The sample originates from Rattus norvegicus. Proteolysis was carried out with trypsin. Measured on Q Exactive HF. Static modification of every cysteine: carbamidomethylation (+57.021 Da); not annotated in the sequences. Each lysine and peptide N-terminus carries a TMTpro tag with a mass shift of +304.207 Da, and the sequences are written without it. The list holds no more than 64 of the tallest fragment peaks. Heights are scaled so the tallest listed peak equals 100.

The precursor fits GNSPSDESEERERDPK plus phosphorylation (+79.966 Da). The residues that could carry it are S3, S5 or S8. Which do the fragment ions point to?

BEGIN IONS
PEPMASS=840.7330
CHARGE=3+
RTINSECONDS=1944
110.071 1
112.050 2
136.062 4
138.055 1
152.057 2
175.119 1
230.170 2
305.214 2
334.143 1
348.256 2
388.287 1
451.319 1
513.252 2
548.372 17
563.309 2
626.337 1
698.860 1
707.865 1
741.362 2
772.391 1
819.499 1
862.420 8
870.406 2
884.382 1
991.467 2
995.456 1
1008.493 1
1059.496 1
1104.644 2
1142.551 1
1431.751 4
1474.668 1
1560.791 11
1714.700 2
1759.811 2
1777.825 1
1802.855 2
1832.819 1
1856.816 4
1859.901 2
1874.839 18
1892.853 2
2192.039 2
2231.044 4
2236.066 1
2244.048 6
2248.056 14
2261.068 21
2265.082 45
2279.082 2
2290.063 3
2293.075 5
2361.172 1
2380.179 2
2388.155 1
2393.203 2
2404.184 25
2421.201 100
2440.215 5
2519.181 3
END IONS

When tested against b6 at 862.420 and b7 at 991.467, the placement at S8 holds and the placement at S5 does not. With the modification on S8 there is a fit to b3 at 563.309, b6 at 862.420 and b7 at 991.467; with it on S3 there is not. So it is S8: GNSPSDES[+79.9663]EERERDPK.

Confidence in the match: high
Labelled peaks:
- 451.319: y1
- 548.372: y2
- 819.499: y4
- 1104.644: y6
- 563.309: b3
- 862.420: b6
- 991.467: b7
- 1431.751: y9-98
- 1560.791: y10-98
- 1859.901: y13-98
- 1474.668: b11-98
- 1759.811: b13-98
- 1874.839: b14-98
- 305.214: intact tag